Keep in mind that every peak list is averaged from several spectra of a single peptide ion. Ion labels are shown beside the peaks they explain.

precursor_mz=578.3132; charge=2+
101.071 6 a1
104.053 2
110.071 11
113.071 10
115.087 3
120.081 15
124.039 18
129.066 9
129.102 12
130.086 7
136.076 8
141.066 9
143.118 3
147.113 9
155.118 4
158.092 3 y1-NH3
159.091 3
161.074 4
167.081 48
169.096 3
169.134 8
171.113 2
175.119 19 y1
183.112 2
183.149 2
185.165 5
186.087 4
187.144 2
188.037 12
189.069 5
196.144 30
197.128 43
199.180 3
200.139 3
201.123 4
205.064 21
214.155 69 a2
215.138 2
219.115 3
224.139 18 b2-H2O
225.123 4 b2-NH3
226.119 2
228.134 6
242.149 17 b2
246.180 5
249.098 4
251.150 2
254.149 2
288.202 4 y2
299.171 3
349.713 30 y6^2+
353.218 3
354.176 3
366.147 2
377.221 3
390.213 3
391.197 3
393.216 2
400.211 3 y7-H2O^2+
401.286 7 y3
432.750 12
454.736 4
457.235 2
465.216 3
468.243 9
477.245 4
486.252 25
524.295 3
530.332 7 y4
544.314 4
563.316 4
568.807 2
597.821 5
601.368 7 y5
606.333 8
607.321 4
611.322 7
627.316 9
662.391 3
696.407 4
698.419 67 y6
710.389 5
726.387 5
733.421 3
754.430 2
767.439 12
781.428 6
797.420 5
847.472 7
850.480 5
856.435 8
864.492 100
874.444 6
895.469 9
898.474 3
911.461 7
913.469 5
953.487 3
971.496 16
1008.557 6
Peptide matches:
* QLPC[Oxidation]PAELLR, 99%
PTMs: oxidation on C4
Molecular formula: C50H86N14O15S
Theoretical neutral mass: 1154.6118 Da
Explained intensity: 27%
Cleavages seen: 7 of 9
Protein match: Tryptophanase (tnaA, P0A853)

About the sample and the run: The analysed material came from Escherichia coli. Note that fragmentation was by HCD.